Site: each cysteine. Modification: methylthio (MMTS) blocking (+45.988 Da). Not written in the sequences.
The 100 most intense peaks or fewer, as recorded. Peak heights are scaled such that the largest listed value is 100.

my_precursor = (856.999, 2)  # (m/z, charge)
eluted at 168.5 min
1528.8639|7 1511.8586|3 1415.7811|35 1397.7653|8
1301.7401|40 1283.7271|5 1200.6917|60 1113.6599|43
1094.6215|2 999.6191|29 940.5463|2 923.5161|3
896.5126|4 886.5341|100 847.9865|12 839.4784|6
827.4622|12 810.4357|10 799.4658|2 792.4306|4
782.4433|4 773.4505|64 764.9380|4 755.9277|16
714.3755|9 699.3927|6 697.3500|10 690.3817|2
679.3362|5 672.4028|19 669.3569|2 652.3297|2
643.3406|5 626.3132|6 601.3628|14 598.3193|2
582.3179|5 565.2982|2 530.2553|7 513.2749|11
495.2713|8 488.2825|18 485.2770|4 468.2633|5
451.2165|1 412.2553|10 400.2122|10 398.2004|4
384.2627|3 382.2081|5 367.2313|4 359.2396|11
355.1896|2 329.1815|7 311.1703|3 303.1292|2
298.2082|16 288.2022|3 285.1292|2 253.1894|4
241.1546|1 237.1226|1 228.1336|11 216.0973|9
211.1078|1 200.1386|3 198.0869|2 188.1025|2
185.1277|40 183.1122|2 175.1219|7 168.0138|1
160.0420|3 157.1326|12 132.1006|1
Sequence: IALNTSNIITAIEALR (99%)
Calculated monoisotopic mass: 1711.9832 Da
Share of listed intensity explained: 83%
Bonds covered: 13 of 15
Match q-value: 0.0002
From protein: 4-hydroxyphenylpyruvate dioxygenase (HPBE_LOCUS8849, A0A183FN18)
Specificity: one end was not made by the enzyme
Residues the ladder does not order: I1-A2, L15-R16
Peak identities:
157.13: a2
185.13: b2
188.10: internal NT-CO
198.09: internal NT-H2O
200.14: internal LN-CO
216.10: internal NT
228.13: internal LN
288.20: y2
298.21: b3
303.13: internal NTS
311.17: internal LNT-H2O
329.18: internal LNT
359.24: y3
384.26: a4
412.26: b4
488.28: y4
582.32: b6-H2O
601.36: y5
672.40: y6
697.35: b7-NH3
699.39: y13-H2O++
714.38: b7
755.93: y14-H2O++
764.94: y14++
773.45: y7
799.47: a8
810.44: b8-NH3
827.46: b8
847.99: parent-H2O++
886.53: y8
923.52: b9-NH3
940.55: b9
999.62: y9
1094.62: b11-H2O
1113.66: y10
1200.69: y11
1283.73: y12-H2O
1301.74: y12
1397.77: y13-H2O
1415.78: y13
1528.86: y14

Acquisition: The material is from Heligmosomoides polygyrus bakeri. Conditions of this sample: material: excretory-secretory products; time: L4 stage (6 days post infection). The digestion used trypsin. Instrument | LTQ Orbitrap Elite.